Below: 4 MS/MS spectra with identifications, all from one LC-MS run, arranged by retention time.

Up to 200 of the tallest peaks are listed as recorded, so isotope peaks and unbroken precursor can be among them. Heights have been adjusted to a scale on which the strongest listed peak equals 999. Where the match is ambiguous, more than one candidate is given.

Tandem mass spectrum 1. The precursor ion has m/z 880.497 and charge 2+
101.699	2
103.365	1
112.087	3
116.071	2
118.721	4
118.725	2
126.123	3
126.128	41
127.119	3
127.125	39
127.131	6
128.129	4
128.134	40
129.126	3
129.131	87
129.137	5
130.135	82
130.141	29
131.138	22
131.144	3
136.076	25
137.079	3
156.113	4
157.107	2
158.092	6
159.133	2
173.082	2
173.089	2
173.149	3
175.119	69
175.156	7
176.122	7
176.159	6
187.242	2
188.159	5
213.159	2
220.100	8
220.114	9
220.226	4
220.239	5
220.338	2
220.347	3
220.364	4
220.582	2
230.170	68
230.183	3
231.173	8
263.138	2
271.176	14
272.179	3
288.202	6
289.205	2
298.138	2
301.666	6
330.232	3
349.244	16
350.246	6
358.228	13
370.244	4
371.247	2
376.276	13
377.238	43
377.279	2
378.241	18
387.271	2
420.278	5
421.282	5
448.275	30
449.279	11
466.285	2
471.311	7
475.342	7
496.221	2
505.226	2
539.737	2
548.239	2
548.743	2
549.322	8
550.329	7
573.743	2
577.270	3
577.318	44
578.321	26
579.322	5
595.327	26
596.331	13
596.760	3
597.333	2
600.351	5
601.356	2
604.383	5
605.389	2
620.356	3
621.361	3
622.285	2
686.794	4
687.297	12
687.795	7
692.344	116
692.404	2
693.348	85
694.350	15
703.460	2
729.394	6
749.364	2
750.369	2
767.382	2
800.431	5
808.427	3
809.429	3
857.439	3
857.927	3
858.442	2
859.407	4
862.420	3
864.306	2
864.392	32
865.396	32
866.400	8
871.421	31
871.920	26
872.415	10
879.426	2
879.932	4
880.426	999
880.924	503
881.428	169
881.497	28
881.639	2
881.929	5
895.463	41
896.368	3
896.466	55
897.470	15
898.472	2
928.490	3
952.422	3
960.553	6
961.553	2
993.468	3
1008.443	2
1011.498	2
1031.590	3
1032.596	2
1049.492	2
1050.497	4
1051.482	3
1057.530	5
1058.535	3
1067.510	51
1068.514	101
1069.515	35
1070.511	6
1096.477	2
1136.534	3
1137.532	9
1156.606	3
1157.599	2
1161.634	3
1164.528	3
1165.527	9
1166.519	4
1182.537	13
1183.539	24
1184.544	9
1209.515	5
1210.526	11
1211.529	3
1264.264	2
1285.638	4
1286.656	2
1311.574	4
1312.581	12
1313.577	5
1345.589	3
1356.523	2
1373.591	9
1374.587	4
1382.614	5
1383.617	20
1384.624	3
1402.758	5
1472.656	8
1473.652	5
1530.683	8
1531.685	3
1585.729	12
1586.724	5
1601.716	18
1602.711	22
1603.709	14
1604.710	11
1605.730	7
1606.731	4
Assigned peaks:
- 126.123: tag reporter
- 126.128: tag reporter
- 127.119: tag reporter
- 127.125: tag reporter
- 127.131: tag reporter
- 128.129: tag reporter
- 128.134: tag reporter
- 129.126: tag reporter
- 129.131: tag reporter
- 129.137: tag reporter
- 130.135: tag reporter
- 130.141: tag reporter
- 131.138: tag reporter
- 131.144: tag reporter
- 230.170: whole tag
- 231.173: whole tag M+1
- 330.232: a1
- 358.228: b1
- 376.276: y1
- 377.279: y1 M+1
- 471.311: b2
- 475.342: y2
- 600.351: b3
- 601.356: b3 M+1
- 604.383: y3
- 605.389: y3 M+1
- 703.460: y4
- 729.394: b4
- 800.431: b5
- 928.490: b7
- 960.553: y7
- 961.553: y7 M+1
- 1031.590: y8
- 1032.596: y8 M+1
- 1057.530: b8
- 1058.535: b8 M+1
- 1156.606: b9
- 1157.599: b9 M+1
- 1285.638: b10
- 1402.758: y11
Candidate sequences:
1) (+229.16)-QLEEAGAEVEVK(+229.16): 0.90
Protein: Large ribosomal subunit protein bL12 (rplL, A0A6P1ZGX8) | Taxon: Oceanidesulfovibrio marinus

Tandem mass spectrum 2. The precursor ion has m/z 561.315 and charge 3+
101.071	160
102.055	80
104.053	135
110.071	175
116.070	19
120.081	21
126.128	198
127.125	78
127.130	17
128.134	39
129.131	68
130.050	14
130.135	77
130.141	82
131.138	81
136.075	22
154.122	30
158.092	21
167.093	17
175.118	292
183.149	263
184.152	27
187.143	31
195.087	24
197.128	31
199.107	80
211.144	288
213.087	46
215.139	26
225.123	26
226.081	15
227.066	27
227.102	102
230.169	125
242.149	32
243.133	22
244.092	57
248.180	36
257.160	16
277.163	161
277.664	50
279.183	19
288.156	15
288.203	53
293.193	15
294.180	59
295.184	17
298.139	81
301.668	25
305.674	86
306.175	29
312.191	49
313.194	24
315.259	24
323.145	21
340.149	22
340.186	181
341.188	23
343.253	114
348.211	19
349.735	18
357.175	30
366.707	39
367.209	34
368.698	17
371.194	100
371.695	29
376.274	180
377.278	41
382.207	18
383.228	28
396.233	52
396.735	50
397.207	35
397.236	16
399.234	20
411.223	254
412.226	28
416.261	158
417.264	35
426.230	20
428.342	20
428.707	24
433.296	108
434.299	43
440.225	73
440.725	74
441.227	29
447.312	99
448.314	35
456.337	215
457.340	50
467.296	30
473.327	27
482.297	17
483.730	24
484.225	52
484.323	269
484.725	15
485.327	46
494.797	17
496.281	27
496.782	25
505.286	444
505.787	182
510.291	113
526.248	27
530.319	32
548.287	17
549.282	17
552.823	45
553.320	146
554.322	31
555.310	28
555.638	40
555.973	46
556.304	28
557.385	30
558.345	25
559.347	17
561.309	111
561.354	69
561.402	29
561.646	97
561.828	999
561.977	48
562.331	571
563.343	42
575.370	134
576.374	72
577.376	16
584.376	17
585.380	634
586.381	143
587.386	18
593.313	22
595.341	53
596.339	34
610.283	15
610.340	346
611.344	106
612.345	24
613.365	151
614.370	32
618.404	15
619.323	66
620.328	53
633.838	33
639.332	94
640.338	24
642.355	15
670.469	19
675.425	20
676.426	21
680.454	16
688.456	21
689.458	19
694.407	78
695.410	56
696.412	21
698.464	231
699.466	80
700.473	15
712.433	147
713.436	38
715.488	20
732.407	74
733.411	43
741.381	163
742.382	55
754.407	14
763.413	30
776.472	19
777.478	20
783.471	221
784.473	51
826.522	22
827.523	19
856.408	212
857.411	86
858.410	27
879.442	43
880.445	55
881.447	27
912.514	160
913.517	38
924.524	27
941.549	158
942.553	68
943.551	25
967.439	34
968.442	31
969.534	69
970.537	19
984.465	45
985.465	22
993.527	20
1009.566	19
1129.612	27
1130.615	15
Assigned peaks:
- 101.071: imm(Q)
- 102.055: imm(E)
- 104.053: imm(M)
- 110.071: imm(H)
- 126.128: tag reporter
- 127.125: tag reporter
- 127.130: tag reporter
- 128.134: tag reporter
- 129.131: tag reporter
- 130.135: tag reporter
- 130.141: tag reporter
- 131.138: tag reporter
- 158.092: y1-NH3
- 167.093: internal GH-CO
- 175.118: y1
- 195.087: internal GH
- 215.139: internal IE-CO
- 225.123: internal IE-H2O
- 230.169: whole tag
- 242.149: internal LQ
- 243.133: internal IE
- 244.092: internal QD
- 277.163: y4^2
- 277.664: y4^2 M+1
- 288.203: y2
- 305.674: y5^2
- 306.175: y5^2 M+1
- 315.259: a1
- 323.145: internal GHQ
- 343.253: b1
- 357.175: internal LQD
- 371.194: y6^2
- 371.695: y6^2 M+1
- 399.234: y3-NH3
- 416.261: y3
- 417.264: y3 M+1
- 428.342: a2
- 428.707: y7^2
- 456.337: b2
- 457.340: b2 M+1
- 483.730: y8-H2O^2
- 484.225: y8-NH3^2
- 484.725: y8-NH3^2 M+1
- 549.282: y9^2
- 553.320: y4
- 554.322: y4 M+1
- 555.310: prec-H2O^3
- 555.638: prec-NH3^3
- 555.973: prec-NH3^3 M+1
- 556.304: prec-NH3^3 M+2
- 557.385: a3
- 561.309: prec^3
- 561.646: prec^3 M+1
- 561.977: prec^3 M+2
- 585.380: b3
- 586.381: b3 M+1
- 587.386: b3 M+2
- 593.313: y5-NH3
- 610.340: y5
- 611.344: y5 M+1
- 612.345: y5 M+2
- 633.838: b9^2
- 670.469: a4
- 680.454: b4-H2O
- 698.464: b4
- 699.466: b4 M+1
- 700.473: b4 M+2
- 741.381: y6
- 742.382: y6 M+1
- 754.407: b11^2
- 826.522: b5
- 827.523: b5 M+1
- 856.408: y7
- 857.411: y7 M+1
- 858.410: y7 M+2
- 924.524: b6-NH3
- 941.549: b6
- 942.553: b6 M+1
- 943.551: b6 M+2
- 967.439: y8-NH3
- 968.442: y8-NH3 M+1
- 984.465: y8
- 985.465: y8 M+1
- 1129.612: b8
- 1130.615: b8 M+1
Candidate sequences:
1) (+229.16)-LIELQDMGHQIR: 0.99

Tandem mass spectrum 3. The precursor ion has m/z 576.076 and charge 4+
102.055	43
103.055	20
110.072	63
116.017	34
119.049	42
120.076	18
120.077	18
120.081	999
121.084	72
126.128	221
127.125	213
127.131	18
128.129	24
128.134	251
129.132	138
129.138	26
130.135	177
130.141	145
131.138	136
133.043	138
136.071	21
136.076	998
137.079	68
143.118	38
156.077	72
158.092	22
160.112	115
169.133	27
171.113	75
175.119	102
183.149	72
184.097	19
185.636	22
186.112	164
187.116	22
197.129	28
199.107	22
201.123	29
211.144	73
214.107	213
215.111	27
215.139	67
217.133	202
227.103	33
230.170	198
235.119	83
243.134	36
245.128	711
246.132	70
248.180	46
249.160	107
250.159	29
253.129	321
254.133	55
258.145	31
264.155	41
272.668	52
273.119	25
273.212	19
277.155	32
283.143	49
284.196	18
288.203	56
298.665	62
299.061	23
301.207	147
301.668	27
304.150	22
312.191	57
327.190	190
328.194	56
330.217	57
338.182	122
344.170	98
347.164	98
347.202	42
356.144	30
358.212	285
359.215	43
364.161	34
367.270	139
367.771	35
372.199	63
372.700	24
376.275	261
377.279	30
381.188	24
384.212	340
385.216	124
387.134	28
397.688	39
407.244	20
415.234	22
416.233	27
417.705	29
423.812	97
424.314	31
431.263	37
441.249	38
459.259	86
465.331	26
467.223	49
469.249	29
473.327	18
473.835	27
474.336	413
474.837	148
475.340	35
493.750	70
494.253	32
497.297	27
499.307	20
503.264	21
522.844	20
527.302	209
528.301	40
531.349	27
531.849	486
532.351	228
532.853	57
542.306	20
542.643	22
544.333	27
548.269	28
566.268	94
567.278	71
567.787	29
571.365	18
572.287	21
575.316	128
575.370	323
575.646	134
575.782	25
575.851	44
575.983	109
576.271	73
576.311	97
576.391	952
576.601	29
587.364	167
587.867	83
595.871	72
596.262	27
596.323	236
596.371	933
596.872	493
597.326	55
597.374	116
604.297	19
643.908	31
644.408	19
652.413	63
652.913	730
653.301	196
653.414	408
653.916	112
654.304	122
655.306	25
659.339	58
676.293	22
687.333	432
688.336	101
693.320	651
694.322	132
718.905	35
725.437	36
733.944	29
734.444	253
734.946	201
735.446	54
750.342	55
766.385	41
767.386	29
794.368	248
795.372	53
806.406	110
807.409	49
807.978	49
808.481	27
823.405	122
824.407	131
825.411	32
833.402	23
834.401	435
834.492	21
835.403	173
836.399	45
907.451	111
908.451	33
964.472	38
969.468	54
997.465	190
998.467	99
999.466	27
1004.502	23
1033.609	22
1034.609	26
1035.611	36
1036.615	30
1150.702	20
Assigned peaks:
- 102.055: imm(E)
- 120.081: imm(F)
- 121.084: imm(F) M+1
- 126.128: tag reporter
- 127.125: tag reporter
- 127.131: tag reporter
- 128.129: tag reporter
- 128.134: tag reporter
- 129.132: tag reporter
- 129.138: tag reporter
- 130.135: tag reporter
- 130.141: tag reporter
- 131.138: tag reporter
- 133.043: imm(C(cam))
- 136.076: imm(Y)
- 137.079: imm(Y) M+1
- 197.129: internal TL-H2O
- 199.107: internal PE-CO
- 215.139: internal TL
- 227.103: internal PE
- 230.170: whole tag
- 243.134: internal IE
- 249.160: internal YI-CO
- 273.212: a1
- 277.155: internal YI
- 301.207: b1
- 367.270: y2^2
- 367.771: y2^2 M+1
- 376.275: y1
- 377.279: y1 M+1
- 387.134: internal PEC(+57.02)
- 423.812: y3^2
- 424.314: y3^2 M+1
- 465.331: y4-H2O^2
- 474.336: y4^2
- 474.837: y4^2 M+1
- 475.340: y4^2 M+2
- 499.307: a3
- 522.844: y5-H2O^2
- 527.302: b3
- 528.301: b3 M+1
- 531.849: y5^2
- 532.351: y5^2 M+1
- 532.853: y5^2 M+2
- 587.364: y6-H2O^2
- 587.867: y6-H2O^2 M+1
- 596.371: y6^2
- 596.872: y6^2 M+1
- 597.374: y6^2 M+2
- 643.908: y7-H2O^2
- 644.408: y7-H2O^2 M+1
- 652.913: y7^2
- 653.414: y7^2 M+1
- 653.916: y7^2 M+2
- 659.339: a4
- 687.333: b4
- 688.336: b4 M+1
- 725.437: y8-H2O^2
- 734.444: y8^2
- 734.946: y8^2 M+1
- 735.446: y8^2 M+2
- 806.406: a5
- 807.409: a5 M+1
- 807.978: y9^2
- 808.481: y9^2 M+1
- 834.401: b5
- 835.403: b5 M+1
- 969.468: a6
- 997.465: b6
- 998.467: b6 M+1
- 999.466: b6 M+2
Candidate sequences:
1) (+229.16)-APEC(+57.02)FYIEDTLK(+229.16)K(+229.16): 0.99

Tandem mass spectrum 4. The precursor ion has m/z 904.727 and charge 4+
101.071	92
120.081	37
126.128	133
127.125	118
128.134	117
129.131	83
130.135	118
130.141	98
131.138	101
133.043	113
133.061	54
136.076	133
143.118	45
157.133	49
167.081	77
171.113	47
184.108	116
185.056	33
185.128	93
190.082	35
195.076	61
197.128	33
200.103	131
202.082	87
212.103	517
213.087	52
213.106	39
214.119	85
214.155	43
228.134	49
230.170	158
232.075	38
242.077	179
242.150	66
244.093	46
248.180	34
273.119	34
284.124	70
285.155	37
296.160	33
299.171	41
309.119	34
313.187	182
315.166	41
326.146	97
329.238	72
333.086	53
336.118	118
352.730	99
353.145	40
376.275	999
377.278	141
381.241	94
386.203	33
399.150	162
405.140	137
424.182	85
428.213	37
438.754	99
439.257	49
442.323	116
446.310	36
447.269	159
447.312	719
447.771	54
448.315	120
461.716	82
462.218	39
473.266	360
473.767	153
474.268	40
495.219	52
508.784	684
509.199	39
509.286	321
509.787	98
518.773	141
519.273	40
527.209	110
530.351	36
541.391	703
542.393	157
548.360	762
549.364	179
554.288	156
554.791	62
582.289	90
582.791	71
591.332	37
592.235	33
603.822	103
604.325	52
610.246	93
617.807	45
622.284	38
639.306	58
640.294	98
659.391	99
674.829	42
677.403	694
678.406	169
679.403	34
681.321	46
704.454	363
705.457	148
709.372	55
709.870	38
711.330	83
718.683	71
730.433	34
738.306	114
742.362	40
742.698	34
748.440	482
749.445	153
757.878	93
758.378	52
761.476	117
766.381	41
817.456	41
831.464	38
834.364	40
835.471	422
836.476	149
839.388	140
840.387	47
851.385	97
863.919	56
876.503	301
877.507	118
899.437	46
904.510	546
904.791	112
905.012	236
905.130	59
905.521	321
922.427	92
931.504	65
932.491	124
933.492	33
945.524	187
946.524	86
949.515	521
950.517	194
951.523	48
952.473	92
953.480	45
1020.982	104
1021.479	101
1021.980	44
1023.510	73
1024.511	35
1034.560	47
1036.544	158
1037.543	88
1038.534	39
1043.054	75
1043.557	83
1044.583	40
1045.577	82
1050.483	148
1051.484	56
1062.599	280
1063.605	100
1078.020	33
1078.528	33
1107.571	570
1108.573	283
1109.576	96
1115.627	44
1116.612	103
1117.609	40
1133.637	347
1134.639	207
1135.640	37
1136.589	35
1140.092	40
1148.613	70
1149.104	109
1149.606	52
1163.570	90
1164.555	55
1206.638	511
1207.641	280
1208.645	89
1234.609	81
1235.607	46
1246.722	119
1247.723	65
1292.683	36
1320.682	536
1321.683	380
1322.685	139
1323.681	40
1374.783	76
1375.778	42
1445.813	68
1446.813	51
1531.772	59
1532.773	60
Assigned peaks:
- 101.071: imm(Q)
- 126.128: tag reporter
- 127.125: tag reporter
- 128.134: tag reporter
- 129.131: tag reporter
- 130.135: tag reporter
- 130.141: tag reporter
- 131.138: tag reporter
- 133.043: imm(C(cam))
- 136.076: imm(Y)
- 143.118: internal AV-CO
- 157.133: internal LA-CO
- 171.113: internal AV
- 184.108: internal NP-CO
- 185.128: internal LA
- 200.103: internal AQ
- 202.082: internal NS
- 212.103: internal NP
- 213.087: internal PD
- 213.106: internal NP M+1
- 214.119: internal VN
- 214.155: internal QL-CO
- 228.134: internal LN
- 230.170: whole tag
- 232.075: internal C(+57.02)A
- 242.150: internal QL
- 244.093: internal DQ
- 273.119: internal NSA
- 284.124: internal PDA
- 285.155: internal AVN
- 299.171: internal ALN
- 313.187: internal QLA
- 315.166: internal LNS
- 326.146: internal NPN
- 329.238: b1
- 333.086: internal GDC(+57.02)
- 336.118: internal YGD
- 376.275: y1
- 377.278: y1 M+1
- 386.203: internal ALNS
- 399.150: internal PDAD
- 424.182: internal PNPD
- 428.213: internal ADQL
- 442.323: b2
- 447.312: y2
- 448.315: y2 M+1
- 495.219: internal PNPDA
- 527.209: internal PDADQ
- 530.351: y3-H2O
- 541.391: b3
- 542.393: b3 M+1
- 548.360: y3
- 549.364: y3 M+1
- 610.246: internal PNPDAD
- 640.294: internal PDADQL
- 659.391: y4-H2O
- 677.403: y4
- 678.406: y4 M+1
- 679.403: y4 M+2
- 704.454: b4
- 705.457: b4 M+1
- 730.433: y5-H2O
- 748.440: y5
- 749.445: y5 M+1
- 761.476: b5
- 817.456: y6-H2O
- 835.471: y6
- 836.476: y6 M+1
- 876.503: b6
- 877.507: b6 M+1
- 931.504: y7-H2O
- 932.491: y7-NH3
- 933.492: y7-NH3 M+1
- 949.515: y7
- 950.517: y7 M+1
- 951.523: y7 M+2
- 1043.054: y18^2
- 1043.557: y18^2 M+1
- 1044.583: y8-H2O
- 1045.577: y8-NH3
- 1062.599: y8
- 1063.605: y8 M+1
- 1107.571: b8
- 1108.573: b8 M+1
- 1109.576: b8 M+2
- 1115.627: y9-H2O
- 1116.612: y9-NH3
- 1117.609: y9-NH3 M+1
- 1133.637: y9
- 1134.639: y9 M+1
- 1135.640: y9 M+2
- 1140.092: y20-NH3^2
- 1206.638: b9
- 1207.641: b9 M+1
- 1208.645: b9 M+2
- 1246.722: y10
- 1247.723: y10 M+1
- 1292.683: a10
- 1320.682: b10
- 1321.683: b10 M+1
- 1322.685: b10 M+2
- 1323.681: b10 M+3
- 1374.783: y11
- 1375.778: y11 M+1
- 1445.813: y12
- 1446.813: y12 M+1
- 1531.772: b12
- 1532.773: b12 M+1
Candidate sequences:
1) (+229.16)-VLVYGDC(+57.02)AVNPNPDADQLAQIALNSAETAK(+229.16): 0.99

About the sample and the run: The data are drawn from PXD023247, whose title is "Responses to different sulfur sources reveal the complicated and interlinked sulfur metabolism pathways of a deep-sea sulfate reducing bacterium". Organism of origin: Oceanidesulfovibrio marinus. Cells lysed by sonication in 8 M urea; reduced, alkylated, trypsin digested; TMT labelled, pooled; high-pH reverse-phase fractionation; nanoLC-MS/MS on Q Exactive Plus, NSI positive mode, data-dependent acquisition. Experimental condition: run type: fraction series; strain: CS1; material: cells. Proteins were subjected to digestion with trypsin. Instrument: Q Exactive Plus; fragmentation: HCD.